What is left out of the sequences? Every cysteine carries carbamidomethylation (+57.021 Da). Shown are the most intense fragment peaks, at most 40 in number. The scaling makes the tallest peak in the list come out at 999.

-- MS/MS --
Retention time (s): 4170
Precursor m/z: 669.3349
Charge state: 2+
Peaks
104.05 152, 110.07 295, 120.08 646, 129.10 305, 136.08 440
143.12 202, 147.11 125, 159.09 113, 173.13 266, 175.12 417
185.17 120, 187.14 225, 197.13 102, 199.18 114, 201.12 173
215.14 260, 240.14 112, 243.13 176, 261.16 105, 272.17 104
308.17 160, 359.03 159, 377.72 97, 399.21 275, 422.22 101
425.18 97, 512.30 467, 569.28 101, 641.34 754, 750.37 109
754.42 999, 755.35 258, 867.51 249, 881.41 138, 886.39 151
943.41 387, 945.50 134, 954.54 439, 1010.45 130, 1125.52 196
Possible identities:
- LTIEMAEIMMR	0.99
Mods: none; Chemical formula: C56H100N14O17S3; Matched intensity: 23%; Bonds covered: 5 of 10; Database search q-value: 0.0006; Observed mass: 1336.655 Da
Matched peaks: y1 175.12 | y6 750.37 | y7 881.41 | y8 1010.45 | b2 215.14 | b2-H2O 197.13 | b6-H2O 641.34 | a2 187.14 | imm(M) 104.05

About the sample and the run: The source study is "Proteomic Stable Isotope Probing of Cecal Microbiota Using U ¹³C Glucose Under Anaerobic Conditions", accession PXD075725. Experimental condition: organism: mouse cecal microbiota; treatment: 100% U-13C glucose labelling; medium: deoxygenated M9 medium with 0.3 g/L sodium thioglycolate; setting: anaerobic incubation. The digesting enzyme was trypsin. Which instrument and fragmentation? Orbitrap Fusion Lumos and HCD.